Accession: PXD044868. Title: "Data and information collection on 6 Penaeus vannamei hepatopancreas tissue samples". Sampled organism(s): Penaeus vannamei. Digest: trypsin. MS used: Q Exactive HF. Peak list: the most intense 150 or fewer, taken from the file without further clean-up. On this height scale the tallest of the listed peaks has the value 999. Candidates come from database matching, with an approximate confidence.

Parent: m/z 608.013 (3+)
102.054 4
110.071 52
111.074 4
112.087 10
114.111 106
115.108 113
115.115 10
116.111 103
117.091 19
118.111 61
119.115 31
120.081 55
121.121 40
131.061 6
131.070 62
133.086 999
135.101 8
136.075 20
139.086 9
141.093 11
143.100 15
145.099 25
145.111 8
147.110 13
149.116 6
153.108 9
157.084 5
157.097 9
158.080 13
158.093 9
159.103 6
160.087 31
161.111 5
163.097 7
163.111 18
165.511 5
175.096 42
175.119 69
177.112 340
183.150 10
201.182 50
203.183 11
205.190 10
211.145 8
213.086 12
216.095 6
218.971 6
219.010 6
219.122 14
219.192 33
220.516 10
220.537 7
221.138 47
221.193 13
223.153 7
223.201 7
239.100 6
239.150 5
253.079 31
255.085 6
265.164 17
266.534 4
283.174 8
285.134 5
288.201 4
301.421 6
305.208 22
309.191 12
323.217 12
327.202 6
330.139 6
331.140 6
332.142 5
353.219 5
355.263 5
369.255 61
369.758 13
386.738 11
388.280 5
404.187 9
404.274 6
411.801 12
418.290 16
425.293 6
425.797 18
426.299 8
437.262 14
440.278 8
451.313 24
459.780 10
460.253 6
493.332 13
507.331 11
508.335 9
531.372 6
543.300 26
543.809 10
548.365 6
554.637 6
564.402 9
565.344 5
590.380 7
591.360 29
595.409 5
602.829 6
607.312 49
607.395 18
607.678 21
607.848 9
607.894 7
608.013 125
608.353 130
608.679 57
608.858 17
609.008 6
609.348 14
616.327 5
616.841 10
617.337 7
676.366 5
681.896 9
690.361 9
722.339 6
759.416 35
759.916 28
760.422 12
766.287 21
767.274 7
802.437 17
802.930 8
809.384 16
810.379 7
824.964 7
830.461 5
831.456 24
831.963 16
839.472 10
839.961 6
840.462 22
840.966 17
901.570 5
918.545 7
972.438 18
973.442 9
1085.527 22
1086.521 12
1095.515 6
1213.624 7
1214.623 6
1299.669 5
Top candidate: [+304.2054]-K[+304.2054]LYSDFLGDR - 0.45
Measured neutral mass: 1821.017 Da
Fragment matches: y1+ 175.119; y4+ 460.253; y6+ 722.339; y7+ 809.384; y8+ 972.438; y9+ 1085.527; b1++ 369.255; b2++ 425.797; b3++ 507.331; b6++ 681.896; y1-NH3+ 158.093; y3-NH3+ 330.139; parent+++ 608.013; imm. R-NH3 112.087; imm. Y 136.075; reporter 114.111; reporter 115.108; reporter 115.115; reporter 116.111; reporter 118.111; reporter 119.115; reporter 121.121; b1++ isotope 369.758; b2++ isotope 426.299; y8+ isotope 973.442; y9+ isotope 1086.521